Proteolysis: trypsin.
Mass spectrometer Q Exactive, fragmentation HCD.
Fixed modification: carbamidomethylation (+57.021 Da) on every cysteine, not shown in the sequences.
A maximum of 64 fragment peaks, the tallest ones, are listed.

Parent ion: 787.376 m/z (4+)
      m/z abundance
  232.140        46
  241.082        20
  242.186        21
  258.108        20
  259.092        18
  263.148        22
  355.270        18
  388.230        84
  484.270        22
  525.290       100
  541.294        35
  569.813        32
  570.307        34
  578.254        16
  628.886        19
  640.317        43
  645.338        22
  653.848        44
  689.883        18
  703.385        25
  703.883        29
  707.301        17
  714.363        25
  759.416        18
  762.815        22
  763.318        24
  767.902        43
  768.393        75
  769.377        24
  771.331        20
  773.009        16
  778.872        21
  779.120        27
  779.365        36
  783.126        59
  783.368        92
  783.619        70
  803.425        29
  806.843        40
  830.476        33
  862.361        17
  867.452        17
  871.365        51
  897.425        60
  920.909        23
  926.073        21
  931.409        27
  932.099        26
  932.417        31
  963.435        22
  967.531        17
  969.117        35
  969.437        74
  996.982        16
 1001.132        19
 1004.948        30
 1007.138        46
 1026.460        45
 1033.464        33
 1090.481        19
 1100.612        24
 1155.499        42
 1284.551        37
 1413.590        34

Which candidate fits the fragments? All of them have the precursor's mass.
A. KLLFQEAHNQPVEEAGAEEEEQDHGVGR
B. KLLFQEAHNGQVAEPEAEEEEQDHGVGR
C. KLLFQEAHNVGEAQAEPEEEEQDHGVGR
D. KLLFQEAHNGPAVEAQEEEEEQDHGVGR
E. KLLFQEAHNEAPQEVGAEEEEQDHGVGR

Pick D, KLLFQEAHNGPAVEAQEEEEEQDHGVGR. b and y ions matched: 28 for A, 23 for B, 21 for C, 34 for D and 21 for E.

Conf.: 0.99
Matched peaks:
525.290 → y5
388.230 → y4
897.425 → y8
783.126 → precursor-NH3^4+
871.365 → y15^2+
232.140 → y2
1026.460 → y9
653.848 → b12^2+
767.902 → b14^2+
640.317 → y6
1155.499 → y10
806.843 → y14^2+
1284.551 → y11
541.294 → b9^2+
969.117 → y26^3+
1413.590 → y12
1033.464 → y19^2+
830.476 → b7
569.813 → b10^2+
1004.948 → y18^2+
803.425 → b15^2+
703.883 → b13^2+ 13C
931.409 → y25^3+
703.385 → b13^2+
763.318 → y13-NH3^2+ 13C
920.909 → y16^2+
263.148 → y5^2+
645.338 → b12-NH3^2+
762.815 → y13-NH3^2+
484.270 → b8^2+
242.186 → b2
241.082 → internal-EE-H2O
771.331 → y13^2+
258.108 → internal-QE
1090.481 → y20^2+
259.092 → internal-EE
355.270 → b3
867.452 → b16^2+
862.361 → y15-H2O^2+
707.301 → y12^2+
967.531 → b8
578.254 → y10^2+
773.009 → y21^3+